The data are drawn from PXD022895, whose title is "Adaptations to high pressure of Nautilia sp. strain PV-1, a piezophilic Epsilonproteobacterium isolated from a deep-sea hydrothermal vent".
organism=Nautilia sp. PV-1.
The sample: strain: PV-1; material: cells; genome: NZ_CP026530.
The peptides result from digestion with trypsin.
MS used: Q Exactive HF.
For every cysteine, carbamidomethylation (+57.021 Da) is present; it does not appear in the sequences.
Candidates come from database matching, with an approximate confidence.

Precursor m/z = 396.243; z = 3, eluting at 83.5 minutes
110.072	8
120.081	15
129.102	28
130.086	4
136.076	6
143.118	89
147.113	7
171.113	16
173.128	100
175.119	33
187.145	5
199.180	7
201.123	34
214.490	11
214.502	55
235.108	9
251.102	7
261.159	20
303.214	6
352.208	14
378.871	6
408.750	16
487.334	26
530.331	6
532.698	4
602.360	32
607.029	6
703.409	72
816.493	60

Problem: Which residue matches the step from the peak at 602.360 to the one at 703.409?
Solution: Difference 101.049, in line with threonine (T) (residue mass 101.048).

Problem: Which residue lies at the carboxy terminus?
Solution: Arginine, R.

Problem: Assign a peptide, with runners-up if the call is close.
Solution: AVSIITDAIKR
Est. probability: 99%

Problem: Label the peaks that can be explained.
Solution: 143.118 a2 | 171.113 b2 | 173.128 internal-SI-CO | 175.119 y1 | 201.123 internal-SI | 303.214 y2 | 352.208 y6 2+ | 408.750 y7 2+ | 487.334 y4 | 602.360 y5 | 703.409 y6 | 816.493 y7

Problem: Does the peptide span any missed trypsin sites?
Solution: The number of missed sites is 1: after K10.

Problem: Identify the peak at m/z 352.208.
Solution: The ion observed at m/z 352.208 is y6 2+. It represents the last 6 residues (TDAIKR), charge 2+.

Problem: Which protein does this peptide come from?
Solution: Small ribosomal subunit protein uS10 (rpsJ, B9L6N4, Nautilia profundicola), residues 19 to 29.

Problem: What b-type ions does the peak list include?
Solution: b2.